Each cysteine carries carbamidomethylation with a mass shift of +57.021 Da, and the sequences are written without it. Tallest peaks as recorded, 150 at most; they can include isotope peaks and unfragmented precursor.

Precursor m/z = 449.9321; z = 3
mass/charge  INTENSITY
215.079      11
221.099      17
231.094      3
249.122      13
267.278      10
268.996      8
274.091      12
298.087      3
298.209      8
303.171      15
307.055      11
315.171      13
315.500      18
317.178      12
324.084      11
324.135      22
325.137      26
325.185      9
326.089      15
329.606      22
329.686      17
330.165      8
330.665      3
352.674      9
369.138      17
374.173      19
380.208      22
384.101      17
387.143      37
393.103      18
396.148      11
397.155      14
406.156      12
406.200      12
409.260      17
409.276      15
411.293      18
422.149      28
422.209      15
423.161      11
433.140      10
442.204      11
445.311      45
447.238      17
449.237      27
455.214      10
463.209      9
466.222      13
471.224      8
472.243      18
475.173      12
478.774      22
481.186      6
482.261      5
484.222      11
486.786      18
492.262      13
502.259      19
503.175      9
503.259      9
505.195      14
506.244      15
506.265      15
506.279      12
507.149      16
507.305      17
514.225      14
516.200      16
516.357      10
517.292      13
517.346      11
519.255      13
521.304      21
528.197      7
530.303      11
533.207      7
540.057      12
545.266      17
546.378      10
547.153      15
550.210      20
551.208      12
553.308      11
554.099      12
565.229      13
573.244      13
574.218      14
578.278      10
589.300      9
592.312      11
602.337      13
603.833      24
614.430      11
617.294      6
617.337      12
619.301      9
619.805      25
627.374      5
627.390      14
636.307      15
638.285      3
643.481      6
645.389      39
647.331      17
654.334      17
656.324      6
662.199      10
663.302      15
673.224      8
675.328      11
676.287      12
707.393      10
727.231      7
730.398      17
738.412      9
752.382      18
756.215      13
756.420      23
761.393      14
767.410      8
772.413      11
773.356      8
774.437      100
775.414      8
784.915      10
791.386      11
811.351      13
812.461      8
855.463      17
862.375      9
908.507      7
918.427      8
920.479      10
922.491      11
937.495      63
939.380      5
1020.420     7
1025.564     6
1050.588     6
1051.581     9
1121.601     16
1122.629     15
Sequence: IIALYEEAGIKK
Probability: 50%
Other contenders: LIALYEEAGIKK 50%
Precursor neutral mass: 1346.774 Da
Annotation (first sequence): 774.437 y7, 937.495 y8, 445.311 y4, 645.389 y6, 756.420 y7-H2O, 411.293 b4, 1121.601 y10, 627.390 y6-H2O, 516.357 y5, 920.479 y8-NH3, 298.209 b3, 1050.588 y9

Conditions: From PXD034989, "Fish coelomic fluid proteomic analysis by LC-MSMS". Cleaved with trypsin. MS instrument: timsTOF Pro.